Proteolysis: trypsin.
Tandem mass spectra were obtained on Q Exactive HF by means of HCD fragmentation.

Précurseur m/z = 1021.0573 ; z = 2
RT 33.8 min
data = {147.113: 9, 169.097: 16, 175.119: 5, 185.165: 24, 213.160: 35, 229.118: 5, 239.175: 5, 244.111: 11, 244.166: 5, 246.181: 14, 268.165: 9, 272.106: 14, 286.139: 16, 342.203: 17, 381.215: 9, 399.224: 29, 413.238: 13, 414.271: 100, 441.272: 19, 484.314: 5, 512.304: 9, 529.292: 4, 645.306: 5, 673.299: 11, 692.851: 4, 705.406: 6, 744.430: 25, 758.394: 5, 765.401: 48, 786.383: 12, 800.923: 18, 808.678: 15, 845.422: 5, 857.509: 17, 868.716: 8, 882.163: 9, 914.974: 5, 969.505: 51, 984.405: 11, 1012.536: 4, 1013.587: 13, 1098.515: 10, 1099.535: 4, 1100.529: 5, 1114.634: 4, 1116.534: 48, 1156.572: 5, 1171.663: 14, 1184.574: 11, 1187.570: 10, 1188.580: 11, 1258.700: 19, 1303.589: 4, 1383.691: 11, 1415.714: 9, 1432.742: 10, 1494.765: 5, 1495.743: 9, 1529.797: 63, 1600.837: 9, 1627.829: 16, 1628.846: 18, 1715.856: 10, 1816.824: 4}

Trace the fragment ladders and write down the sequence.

Neutral precursor mass: 2040.100 Da, from m/z 1021.0573 at charge 2+.

y series (read from the C-terminus; start 19.018, water plus a proton):
y1 147.113: +128.095 = K
y2 246.181: +99.068 = V
y4 414.271: +168.090 = a gap that may be A + P (this step gives no order)
y5 529.292: +115.021 = D
y7 744.430: +215.138 = a gap that may be K + S (this step gives no order)
y8 857.509: +113.079 = L/I
y10 1013.587: +156.078 = a gap that may be G + V (this step gives no order)
y11 1114.634: +101.047 = T
y12 1171.663: +57.029 = G
y13 1258.700: +87.037 = S
y(n) 1432.742: +174.042 = a gap that this step does not resolve
y(n) 1529.797: +97.055 = P
y(n) 1600.837: +71.040 = A
y(n) 1715.856: +115.019 = D
Interval from the last y ion to the full peptide (MH+): 325.25 = a gap that this step does not resolve

b series, read from the N-terminus, beginning at a proton (1.007):
b2 213.160: +212.153 = a gap that may be L/I + V (this step gives no order)
b4 441.272: +228.112 = a gap that may be D + L/I, or E + V, or M + P (this step gives no order)
b5 512.304: +71.032 = A
b(n) 1627.829: +1115.525 = a gap that this step does not resolve

Between the cleavages of b 213.160 and y 1715.856, by the precursor mass: 113.10 = L/I

Result: [212.153]LDAP[174.042]SGT[156.078]L[215.138]D[168.090]VK, incomplete where a mass is shown. Read L as L or I.

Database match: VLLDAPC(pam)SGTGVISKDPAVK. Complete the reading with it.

212.153 = VL (calculated 212.152)
174.042 = C(pam) (calculated 174.046)
156.078 = GV (calculated 156.090)
215.138 = SK (calculated 215.127)
168.090 = PA (calculated 168.090)
The whole peptide comes to 2040.093 Da, against 2040.100 measured.

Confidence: 90%
Ions assigned: 147.113 -> y1; 246.181 -> y2; 414.271 -> y4; 529.292 -> y5; 744.430 -> y7; 857.509 -> y8; 1013.587 -> y10; 1114.634 -> y11; 1171.663 -> y12; 1258.700 -> y13; 1432.742 -> y14; 1529.797 -> y15; 765.401 -> y15²⁺; 1600.837 -> y16; 800.923 -> y16²⁺; 1715.856 -> y17; 914.974 -> y18²⁺; 213.160 -> b2; 441.272 -> b4; 512.304 -> b5; 1627.829 -> b16; 1415.714 -> y14-NH3; 185.165 -> a2; 484.314 -> a5; 1012.536 -> precursor-NH3²⁺; 169.097 -> internal AP; 229.118 -> internal LD; 244.111 -> internal PC(pam)-CO; 268.165 -> internal PAV; 272.106 -> internal PC(pam); 342.203 -> internal LLD; 413.238 -> internal LLDA; 1628.846 -> b16 isotope